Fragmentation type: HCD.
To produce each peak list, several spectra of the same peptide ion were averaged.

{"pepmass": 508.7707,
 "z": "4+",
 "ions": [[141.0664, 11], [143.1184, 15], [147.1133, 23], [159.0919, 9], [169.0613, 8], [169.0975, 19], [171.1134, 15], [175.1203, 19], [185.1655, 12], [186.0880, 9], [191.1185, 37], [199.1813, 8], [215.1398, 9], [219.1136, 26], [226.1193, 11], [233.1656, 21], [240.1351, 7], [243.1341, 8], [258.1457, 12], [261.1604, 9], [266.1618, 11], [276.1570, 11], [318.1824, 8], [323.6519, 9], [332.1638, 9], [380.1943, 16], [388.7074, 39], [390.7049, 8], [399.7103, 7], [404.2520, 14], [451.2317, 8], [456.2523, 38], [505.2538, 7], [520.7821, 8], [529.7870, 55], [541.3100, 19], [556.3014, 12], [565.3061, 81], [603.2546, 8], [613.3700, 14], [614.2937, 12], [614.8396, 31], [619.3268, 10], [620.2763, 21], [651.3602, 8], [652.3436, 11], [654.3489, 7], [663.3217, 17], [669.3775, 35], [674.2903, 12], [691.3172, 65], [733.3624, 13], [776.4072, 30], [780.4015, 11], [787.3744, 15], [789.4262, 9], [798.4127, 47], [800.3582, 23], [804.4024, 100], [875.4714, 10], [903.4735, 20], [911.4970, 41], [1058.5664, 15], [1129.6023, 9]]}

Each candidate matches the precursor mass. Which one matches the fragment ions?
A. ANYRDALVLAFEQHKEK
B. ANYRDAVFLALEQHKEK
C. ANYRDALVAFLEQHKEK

Best fit: C
Series b and y, matched ions: 17 for A, 14 for B and 20 for C.

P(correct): 99%
Annotated peaks: internal-VA-CO (143.12) | y1 (147.11) | b2-NH3 (169.06) | internal-VA (171.11) | b2 (186.09) | internal-AF-CO (191.12) | internal-LE-CO (215.14) | internal-AF (219.11) | internal-FL-CO (233.17) | internal-LE (243.13) | y2-H2O (258.15) | internal-FL (261.16) | internal-HK (266.16) | y2 (276.16) | internal-VAF (318.18) | y6-H2O++ (390.70) | y6++ (399.71) | y3 (404.25) | y7++ (456.25) | b4 (505.25) | y8-H2O++ (520.78) | y8++ (529.79) | y4 (541.31) | y9-H2O++ (556.30) | y9++ (565.31) | b5-NH3 (603.25) | y10++ (614.84) | b5 (620.28) | y5-H2O (651.36) | y5-NH3 (652.34) | y16+++ (654.35) | a6 (663.32) | b6-NH3 (674.29) | b6 (691.32) | a7 (776.41) | y6-H2O (780.40) | b7-NH3 (787.37) | y6 (798.41) | b7 (804.40) | a8 (875.47) | b8 (903.47) | y7 (911.50) | y8 (1058.57) | y9 (1129.60)